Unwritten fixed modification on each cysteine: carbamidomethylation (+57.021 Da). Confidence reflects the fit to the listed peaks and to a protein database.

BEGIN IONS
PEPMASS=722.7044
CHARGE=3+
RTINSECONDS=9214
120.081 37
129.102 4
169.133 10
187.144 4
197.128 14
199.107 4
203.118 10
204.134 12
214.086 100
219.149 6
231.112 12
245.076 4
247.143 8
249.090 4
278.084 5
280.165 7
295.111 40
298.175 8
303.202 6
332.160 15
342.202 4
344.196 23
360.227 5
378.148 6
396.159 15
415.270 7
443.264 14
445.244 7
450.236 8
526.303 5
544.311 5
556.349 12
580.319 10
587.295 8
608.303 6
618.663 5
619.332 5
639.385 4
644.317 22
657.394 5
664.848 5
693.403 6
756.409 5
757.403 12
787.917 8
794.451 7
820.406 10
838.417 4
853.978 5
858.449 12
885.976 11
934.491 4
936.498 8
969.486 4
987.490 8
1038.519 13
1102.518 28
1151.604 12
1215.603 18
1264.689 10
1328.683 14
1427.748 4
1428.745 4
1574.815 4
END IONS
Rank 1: FM(ox)TPVFVLLDETLGHM(ox)VGK 0.99
Elemental formula: C99H156N22O28S2; Calculated monoisotopic mass: 2165.0901 Da; Bonds covered: 15 of 18; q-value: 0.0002; Source protein: OorA subunit of 2-oxoglutarate:acceptor oxidoreductase (NAMH_1228, B9L5I3); Residues: 161-179; Neutral mass: 2165.091 Da; Order taken from the database: F1-M2, P4-V5, G18-K19
Interpreted peaks: 295.111 b2; 120.081 imm. F; 1102.518 y10; 344.196 PVF internal; 644.317 y6; 1215.603 y11; 332.160 b3-CH4SO; 396.159 b3; 443.264 PVFV internal; 1328.683 y12; 197.128 PV internal; 1038.519 y10-CH4SO; 556.349 PVFVL internal; 1151.604 y11-CH4SO; 204.134 y2; 858.449 y8; 757.403 y7; 231.112 b2-CH4SO; 885.976 y16++; 820.406 b7-H2O; 580.319 y6-CH4SO; 169.133 PV-CO internal; 1264.689 y12-CH4SO; 450.236 y4; 247.143 VF internal; 987.490 y9; 587.295 y5; 787.917 y14++; 298.175 TPV internal; 936.498 y17++; 445.244 TPVF internal; 794.451 y8-CH4SO; 280.165 TPV-H2O internal; 219.149 VF-CO internal; 378.148 b3-H2O; 693.403 y7-CH4SO; 608.303 y11++; 303.202 y3; 360.227 FVL internal; 664.848 y12++; 853.978 y16-CH4SO++; 129.102 y1-H2O; 342.202 LLD internal; 1428.745 y13 13C; 249.090 M(ox)T internal; 245.076 DE internal; 1574.815 y14; 1427.748 y13; 838.417 b7; 199.107 TP internal; 969.486 y9-H2O

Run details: The sample analysed here came from Nautilia sp. PV-1. The sample: strain: PV-1; material: cells; genome: NZ_CP026530. The protein sample was treated with trypsin for digestion. Instrument for these spectra: Q Exactive HF.